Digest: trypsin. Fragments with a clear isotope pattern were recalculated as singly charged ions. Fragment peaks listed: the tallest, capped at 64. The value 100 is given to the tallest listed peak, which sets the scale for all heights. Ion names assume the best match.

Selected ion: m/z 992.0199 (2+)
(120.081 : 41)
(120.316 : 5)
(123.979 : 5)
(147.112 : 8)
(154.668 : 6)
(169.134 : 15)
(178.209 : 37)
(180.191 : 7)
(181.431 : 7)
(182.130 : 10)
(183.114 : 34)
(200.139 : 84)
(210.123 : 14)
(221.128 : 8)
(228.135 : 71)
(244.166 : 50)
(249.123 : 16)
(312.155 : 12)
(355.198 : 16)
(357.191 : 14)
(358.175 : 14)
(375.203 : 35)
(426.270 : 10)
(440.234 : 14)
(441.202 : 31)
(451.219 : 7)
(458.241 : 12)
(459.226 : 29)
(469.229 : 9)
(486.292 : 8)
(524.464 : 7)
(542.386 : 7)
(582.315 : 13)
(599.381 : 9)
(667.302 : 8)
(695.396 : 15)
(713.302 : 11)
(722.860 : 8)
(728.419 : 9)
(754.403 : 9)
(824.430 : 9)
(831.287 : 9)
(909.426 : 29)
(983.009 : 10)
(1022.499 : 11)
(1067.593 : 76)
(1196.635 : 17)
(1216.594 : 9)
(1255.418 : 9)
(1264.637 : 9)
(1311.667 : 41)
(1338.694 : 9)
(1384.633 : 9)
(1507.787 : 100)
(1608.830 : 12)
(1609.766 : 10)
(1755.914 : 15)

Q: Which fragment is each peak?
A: Imm-F (120.081), y1 (147.112), a2 (200.139), b2-H2O (210.123), int. FT-CO (221.128), b2 (228.135), y2 (244.166), int. FT (249.123), int. PVD (312.155), y3-H2O (355.198), b3-H2O (357.191), b3-NH3 (358.175), b3 (375.203), b4-H2O (458.241), b4-NH3 (459.226), int. EPEL (469.229), y4 (486.292), int. PELEL (582.315), y5 (599.381), int. PELELI (695.396), y6 (728.419), y13^2+ (754.403), precursor-H2O^2+ (983.009), y9 (1067.593), y10 (1196.635), y11 (1311.667), y13 (1507.787), y14 (1608.830), y15 (1755.914)

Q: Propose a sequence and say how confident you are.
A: QVFTPVDEPELELIEPK
ID confidence: secure

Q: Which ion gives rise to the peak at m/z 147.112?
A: m/z 147.112, ion y1, the last residue (K), charge 1+.

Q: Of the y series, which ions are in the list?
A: y1, y2, y4, y5, y6, y9, y10, y11, y13, y14 and y15.